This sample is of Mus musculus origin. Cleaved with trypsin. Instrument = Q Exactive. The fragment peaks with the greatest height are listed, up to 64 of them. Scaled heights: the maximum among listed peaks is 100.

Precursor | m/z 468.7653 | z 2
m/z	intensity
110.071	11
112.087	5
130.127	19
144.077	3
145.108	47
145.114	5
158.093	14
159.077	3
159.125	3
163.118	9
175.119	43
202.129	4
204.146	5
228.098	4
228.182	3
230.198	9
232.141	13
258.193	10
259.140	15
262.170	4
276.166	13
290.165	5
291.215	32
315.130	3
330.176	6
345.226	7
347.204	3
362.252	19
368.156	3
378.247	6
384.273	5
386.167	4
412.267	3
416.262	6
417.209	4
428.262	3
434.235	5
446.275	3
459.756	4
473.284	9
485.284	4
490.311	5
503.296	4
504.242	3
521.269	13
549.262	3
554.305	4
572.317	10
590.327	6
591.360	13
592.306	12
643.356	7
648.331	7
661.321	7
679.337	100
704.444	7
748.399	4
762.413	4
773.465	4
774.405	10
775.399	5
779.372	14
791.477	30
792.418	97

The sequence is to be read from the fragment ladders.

Precursor at m/z 468.7653 and 2+, hence neutral mass 935.516 Da.

The y ions, taken from the C-terminus, build up from water plus a proton (19.018):
y1 175.119: +156.101 = R
y2 276.166: +101.047 = T
y3 347.204: +71.038 = A
y4 434.235: +87.031 = S
y5 521.269: +87.034 = S
y6 592.306: +71.037 = A
y7 679.337: +87.031 = S
Mass difference, last y ion to MH+: 257.19 = L/I with the terminal +144.10

The b series is read from the N-terminus and starts from a proton (1.007):
b1 258.193: +257.186 = L/I with the terminal +144.10
b2 345.226: +87.033 = S
b3 416.262: +71.036 = A
b4 503.296: +87.034 = S
b5 590.327: +87.031 = S
b7 762.413: +172.086 = a gap consistent with A + T
Gap from the last b ion to MH+ - H2O: 156.10 = R

The peptide matched here is [iTRAQ4plex]-ISASSATR; its mass is calculated as 935.516 Da. The mass differences alone cannot distinguish L from I.

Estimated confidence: confident
Peak assignments:
imm(R-NH3): 112.087
whole tag: 145.108
y(1)-NH3: 158.093
SA internal: 159.077
y(1): 175.119
a(1): 230.198
b(1): 258.193
y(2)-NH3: 259.140
y(2): 276.166
y(3)-NH3: 330.176
b(2): 345.226
y(3): 347.204
b(3): 416.262
y(4)-NH3: 417.209
y(4): 434.235
prec-H2O++: 459.756
b(4)-H2O: 485.284
b(4): 503.296
y(5)-NH3: 504.242
y(5): 521.269
b(5)-H2O: 572.317
b(5): 590.327
y(6): 592.306
b(6)-H2O: 643.356
y(7)-H2O: 661.321
y(7): 679.337
b(7): 762.413